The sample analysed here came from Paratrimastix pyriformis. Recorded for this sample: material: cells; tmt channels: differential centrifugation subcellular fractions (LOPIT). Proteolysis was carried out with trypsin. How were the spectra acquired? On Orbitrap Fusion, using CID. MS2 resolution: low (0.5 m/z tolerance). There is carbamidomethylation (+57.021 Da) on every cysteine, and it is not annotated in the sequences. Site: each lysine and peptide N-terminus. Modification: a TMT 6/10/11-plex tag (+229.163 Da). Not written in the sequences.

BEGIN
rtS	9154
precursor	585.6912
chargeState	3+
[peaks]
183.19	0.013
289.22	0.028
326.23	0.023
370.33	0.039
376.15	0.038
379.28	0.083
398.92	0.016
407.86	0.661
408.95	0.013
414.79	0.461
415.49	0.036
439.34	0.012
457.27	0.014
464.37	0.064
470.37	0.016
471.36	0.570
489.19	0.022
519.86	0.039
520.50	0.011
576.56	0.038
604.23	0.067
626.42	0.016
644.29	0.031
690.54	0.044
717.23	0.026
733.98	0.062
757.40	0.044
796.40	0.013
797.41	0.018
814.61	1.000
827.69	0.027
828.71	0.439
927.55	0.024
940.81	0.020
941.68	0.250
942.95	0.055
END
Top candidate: ILTSIAIPLDLSNR 99%
Formula: C76[13C]4H140N19[15N]O23
Theoretical neutral mass: 1754.0505 Da
Matched intensity: 92%
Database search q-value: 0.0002
Protein: T-complex protein 1 subunit delta (PAPYR_8727, A0ABQ8UA52)
Taxon: Paratrimastix pyriformis
Observed mass: 1754.052 Da
Order not fixed by the main ion series: I1-S4, N13-R14
Labelled peaks: y2 +NR = 289.22; y3 +S = 376.15; y4 +L = 489.19; y5 +D = 604.23; y6 +L = 717.23; y7 +P = 814.61; y7^2 = 407.86; y8 +I = 927.55; y8^2 = 464.37; b4 = 644.29; b5 +I = 757.40; b5^2 = 379.28; b6 +A = 828.71; b6^2 = 414.79; b7 +I = 941.68; b7^2 = 471.36; b8^2 +P = 519.86; b9^2 +L = 576.56; b11^2 +DL = 690.54; b12^2 +S = 733.98